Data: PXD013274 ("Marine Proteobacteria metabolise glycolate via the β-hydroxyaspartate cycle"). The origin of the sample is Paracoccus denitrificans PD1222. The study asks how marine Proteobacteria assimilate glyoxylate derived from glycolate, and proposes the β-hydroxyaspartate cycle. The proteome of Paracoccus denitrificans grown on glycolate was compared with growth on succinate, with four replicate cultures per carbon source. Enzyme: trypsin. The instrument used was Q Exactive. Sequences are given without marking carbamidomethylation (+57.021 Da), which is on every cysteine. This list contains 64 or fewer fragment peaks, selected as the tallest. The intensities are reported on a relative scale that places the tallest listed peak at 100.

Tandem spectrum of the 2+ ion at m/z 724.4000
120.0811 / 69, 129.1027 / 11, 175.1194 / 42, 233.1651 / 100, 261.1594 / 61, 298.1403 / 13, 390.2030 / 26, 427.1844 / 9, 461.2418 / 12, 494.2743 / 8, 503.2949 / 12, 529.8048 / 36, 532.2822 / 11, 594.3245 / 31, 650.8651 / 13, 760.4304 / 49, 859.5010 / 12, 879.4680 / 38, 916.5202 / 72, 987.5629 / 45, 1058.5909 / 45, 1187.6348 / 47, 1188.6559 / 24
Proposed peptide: FLEAAGVKEKAER
Confidence: 99%
Other candidates: none close
PTMs: none | Molecular formula: C64H106N18O20 | Calculated monoisotopic mass: 1446.7831 Da | Precursor mass error: +1.6 ppm | Explained intensity: 88% | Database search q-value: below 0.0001 | Protein: Small ribosomal subunit protein bS16 (rpsP, A1B8V3) | Protein positions: 76-88 | Taxon: Paracoccus denitrificans | Precursor neutral mass: 1446.785 Da
Matched peaks:
120.0811 / 69 <imm F>, 129.1027 / 11 <unassigned>, 175.1194 / 42 <y1>, 233.1651 / 100 <a2>, 261.1594 / 61 <b2>, 298.1403 / 13 <unassigned>, 390.2030 / 26 <b3>, 427.1844 / 9 <unassigned>, 461.2418 / 12 <b4>, 494.2743 / 8 <y9++>, 503.2949 / 12 <y4>, 529.8048 / 36 <y10++>, 532.2822 / 11 <b5>, 594.3245 / 31 <y11++>, 650.8651 / 13 <y12++>, 760.4304 / 49 <y6>, 859.5010 / 12 <y7>, 879.4680 / 38 <unassigned>, 916.5202 / 72 <y8>, 987.5629 / 45 <y9>, 1058.5909 / 45 <y10>, 1187.6348 / 47 <y11>, 1188.6559 / 24 <unassigned>